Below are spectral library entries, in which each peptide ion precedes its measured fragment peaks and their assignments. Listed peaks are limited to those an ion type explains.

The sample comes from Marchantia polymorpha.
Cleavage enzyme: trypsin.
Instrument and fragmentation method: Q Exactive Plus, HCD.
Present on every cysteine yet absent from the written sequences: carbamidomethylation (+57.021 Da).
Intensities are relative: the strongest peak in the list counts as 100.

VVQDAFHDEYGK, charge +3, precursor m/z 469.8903
	mz[101.071] = 16.64 (imm Q)
	mz[110.071] = 13.77 (imm H)
	mz[120.081] = 51.37 (imm F)
	mz[129.102] = 45.75 (y1-H2O)
	mz[130.086] = 22.33 (y1-NH3)
	mz[136.076] = 23.03 (imm Y)
	mz[147.113] = 31.20 (y1)
	mz[171.149] = 100.00 (a2)
	mz[199.144] = 18.68 (b2)
	mz[204.134] = 31.84 (y2)
	mz[367.197] = 14.99 (y3)
	mz[374.664] = 15.20 (y6(2+))
	mz[448.200] = 10.57 (y7(2+))
	mz[541.234] = 11.97 (y9(2+))
	mz[596.256] = 32.08 (y10-H2O(2+))
	mz[596.750] = 64.01 (y10-NH3(2+))
	mz[611.265] = 16.06 (y5)
	mz[660.337] = 16.24 (b6)
	mz[748.324] = 16.56 (y6)
	mz[1081.460] = 11.40 (y9)
Confidence in the match: 99%

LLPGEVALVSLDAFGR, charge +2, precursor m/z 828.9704
	mz[120.081] = 20.84 (imm F)
	mz[155.081] = 19.56 (internal PG)
	mz[175.118] = 12.05 (y1)
	mz[199.180] = 33.35 (a2)
	mz[201.122] = 9.55 (internal SL)
	mz[227.175] = 13.83 (b2)
	mz[268.164] = 11.84 (internal LPG)
	mz[284.123] = 62.70 (internal PGE)
	mz[381.249] = 8.34 (b4)
	mz[383.191] = 46.31 (internal PGEV)
	mz[450.243] = 18.42 (y4)
	mz[454.228] = 26.05 (internal PGEVA)
	mz[565.271] = 15.56 (y5)
	mz[567.312] = 40.19 (internal PGEVAL)
	mz[678.352] = 18.05 (y6)
	mz[715.883] = 93.12 (y14(2+))
	mz[765.385] = 100.00 (y7)
	mz[864.456] = 71.83 (y8)
	mz[977.538] = 58.59 (y9)
	mz[1048.575] = 79.10 (y10)
	mz[1147.644] = 26.78 (y11)
	mz[1276.673] = 10.02 (y12)
	mz[1333.715] = 17.82 (y13)
	mz[1430.755] = 35.40 (y14)
Confidence in the match: 99%

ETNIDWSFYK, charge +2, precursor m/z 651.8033
	mz[102.055] = 14.37 (a1)
	mz[120.081] = 4.27 (imm F)
	mz[129.102] = 11.30 (y1-H2O)
	mz[130.086] = 8.87 (y1-NH3)
	mz[136.075] = 12.13 (imm Y)
	mz[147.112] = 21.68 (y1)
	mz[159.092] = 7.11 (imm W)
	mz[200.139] = 17.94 (internal NI-CO)
	mz[203.102] = 15.54 (a2)
	mz[213.086] = 25.68 (b2-H2O)
	mz[216.097] = 6.73 (internal TN)
	mz[228.134] = 5.48 (internal NI)
	mz[231.096] = 11.22 (b2)
	mz[292.164] = 5.40 (y2-H2O)
	mz[302.113] = 5.40 (internal DW)
	mz[310.175] = 35.33 (y2)
	mz[327.129] = 39.92 (b3-H2O)
	mz[345.139] = 13.77 (b3)
	mz[371.134] = 8.20 (internal DWS-H2O)
	mz[389.143] = 6.78 (internal DWS)
	mz[440.212] = 11.86 (b4-H2O)
	mz[457.243] = 19.86 (y3)
	mz[544.275] = 34.11 (y4)
	mz[730.352] = 41.87 (y5)
	mz[827.367] = 5.08 (y6-H2O)
	mz[845.380] = 100.00 (y6)
	mz[958.464] = 20.63 (y7)
	mz[1072.505] = 24.91 (y8)
Confidence in the match: 99%

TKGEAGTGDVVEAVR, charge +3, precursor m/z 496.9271
	mz[102.055] = 3.80 (imm E)
	mz[158.092] = 4.19 (y1-NH3)
	mz[159.076] = 5.15 (internal GT)
	mz[175.119] = 28.91 (y1)
	mz[201.123] = 8.59 (internal VE-CO)
	mz[229.118] = 6.90 (internal VE)
	mz[230.150] = 6.84 (b2)
	mz[257.161] = 4.79 (y2-NH3)
	mz[274.187] = 7.98 (y2)
	mz[287.171] = 9.47 (b3)
	mz[328.196] = 3.81 (y3-NH3)
	mz[345.224] = 38.79 (y3)
	mz[400.183] = 6.56 (b9-H2O(2+))
	mz[409.186] = 7.35 (b9(2+))
	mz[456.257] = 7.06 (y4-H2O)
	mz[474.267] = 100.00 (y4)
	mz[487.249] = 5.55 (b5)
	mz[544.272] = 6.23 (b6)
	mz[573.335] = 85.79 (y5)
	mz[645.321] = 4.61 (b7)
	mz[672.407] = 11.75 (y6)
	mz[787.430] = 5.82 (y7)
	mz[799.359] = 10.02 (b9-H2O)
	mz[817.368] = 50.49 (b9)
	mz[844.450] = 6.30 (y8)
	mz[898.426] = 7.90 (b10-H2O)
	mz[916.435] = 21.19 (b10)
Confidence in the match: 98%

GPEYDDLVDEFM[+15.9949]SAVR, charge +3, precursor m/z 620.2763
	mz[102.055] = 29.74 (imm E)
	mz[120.081] = 100.00 (imm F)
	mz[127.086] = 13.90 (a2)
	mz[136.075] = 19.03 (imm Y)
	mz[155.081] = 20.83 (b2)
	mz[175.118] = 47.49 (y1)
	mz[201.122] = 24.13 (internal DL-CO)
	mz[215.101] = 13.90 (internal VD)
	mz[227.102] = 13.71 (internal PE)
	mz[229.118] = 31.15 (internal DL)
	mz[245.075] = 20.70 (internal DE)
	mz[274.185] = 14.05 (y2)
	mz[284.123] = 13.99 (b3)
	mz[345.223] = 13.59 (y3)
	mz[363.682] = 19.01 (y6(2+))
	mz[394.122] = 10.85 (internal YDD)
	mz[432.254] = 62.45 (y4)
	mz[505.191] = 12.19 (internal PEYD)
	mz[515.292] = 25.24 (y5-CH4SO)
	mz[562.211] = 19.92 (b5)
	mz[579.290] = 39.28 (y5)
	mz[662.356] = 18.86 (y6-CH4SO)
	mz[677.237] = 28.37 (b6)
	mz[726.356] = 24.08 (y6)
	mz[790.320] = 24.98 (b7)
	mz[855.393] = 20.57 (y7)
	mz[970.423] = 38.84 (y8)
	mz[1133.467] = 10.54 (b10)
Confidence in the match: 99%